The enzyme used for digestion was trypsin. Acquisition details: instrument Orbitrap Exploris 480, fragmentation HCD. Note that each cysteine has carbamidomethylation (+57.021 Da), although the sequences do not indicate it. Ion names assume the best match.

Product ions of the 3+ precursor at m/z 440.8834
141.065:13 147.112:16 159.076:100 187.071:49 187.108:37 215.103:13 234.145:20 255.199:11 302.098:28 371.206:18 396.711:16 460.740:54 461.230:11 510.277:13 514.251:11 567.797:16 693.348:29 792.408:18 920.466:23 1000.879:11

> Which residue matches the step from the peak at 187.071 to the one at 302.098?
Gap 115.027: aspartate (D), residue mass 115.027.

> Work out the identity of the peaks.
y1 +K: 147.112
y2 +S: 234.145
y3 +H: 371.206
y6 +NHA: 693.348
y7 +V: 792.408
y7++: 396.711
y9 +GA: 920.466
y9++: 460.740
y10++ +V: 510.277
y11++ +D: 567.797
b2 +DA: 187.071
b3 +D: 302.098
a2: 159.076
internal DV-CO: 187.108
internal DV: 215.103

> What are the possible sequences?
DADVGAVNHAHSK 99%

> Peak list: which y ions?
y1, y2, y3, y6, y7, y9, y10 and y11.